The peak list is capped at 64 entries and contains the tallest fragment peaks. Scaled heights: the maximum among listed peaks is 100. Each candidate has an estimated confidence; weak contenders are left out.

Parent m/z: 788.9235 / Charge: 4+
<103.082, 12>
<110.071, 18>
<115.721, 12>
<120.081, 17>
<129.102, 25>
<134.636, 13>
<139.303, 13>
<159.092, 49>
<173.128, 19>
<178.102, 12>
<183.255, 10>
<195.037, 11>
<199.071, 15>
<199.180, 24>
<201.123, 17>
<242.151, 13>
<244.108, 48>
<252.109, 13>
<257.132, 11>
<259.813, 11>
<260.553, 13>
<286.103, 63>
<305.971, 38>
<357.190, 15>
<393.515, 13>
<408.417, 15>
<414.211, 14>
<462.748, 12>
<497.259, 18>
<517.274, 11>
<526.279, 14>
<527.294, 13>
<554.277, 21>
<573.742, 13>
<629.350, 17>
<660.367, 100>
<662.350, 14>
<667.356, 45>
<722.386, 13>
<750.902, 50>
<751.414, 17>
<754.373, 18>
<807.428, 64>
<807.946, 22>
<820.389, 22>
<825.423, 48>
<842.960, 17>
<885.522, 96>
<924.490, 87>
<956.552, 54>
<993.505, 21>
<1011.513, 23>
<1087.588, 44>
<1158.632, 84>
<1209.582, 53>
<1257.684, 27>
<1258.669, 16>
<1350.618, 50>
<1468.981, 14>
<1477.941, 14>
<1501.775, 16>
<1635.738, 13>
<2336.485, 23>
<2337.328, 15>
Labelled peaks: 110.07 (H immonium) | 120.08 (F immonium) | 129.10 (y1-H2O) | 159.09 (W immonium) | 173.13 (int(LS-CO)) | 201.12 (int(LS)) | 242.15 (int(IQ)) | 244.11 (int(GW)) | 252.11 (int(NH)) | 357.19 (int(LGW)) | 414.21 (int(GWVA)) | 462.75 (b8²⁺) | 497.26 (b9-H2O²⁺) | 554.28 (b4) | 629.35 (y12²⁺) | 660.37 (y6) | 667.36 (b5) | 722.39 (y13²⁺) | 750.90 (y14²⁺) | 754.37 (b6) | 825.42 (b7) | 842.96 (y16²⁺) | 885.52 (y8) | 924.49 (b8) | 956.55 (y9) | 993.51 (b9-H2O) | 1011.51 (b9) | 1087.59 (y10) | 1158.63 (y11) | 1209.58 (b11-H2O) | 1257.68 (y12)
Peptide: (ac)-LFNHLSAVSESIQALGWVAMAPKPGPYVK
Match probability: 40%
Not ruled out: something else - 60%

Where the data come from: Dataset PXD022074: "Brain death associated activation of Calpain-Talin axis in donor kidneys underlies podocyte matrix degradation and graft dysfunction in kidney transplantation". The sample originates from Homo sapiens. The sample: run type: fraction series; material: kidney cortex biopsy, pooled; fraction: gel slice 13. Proteins were subjected to digestion with trypsin. Data were collected on Q Exactive HF.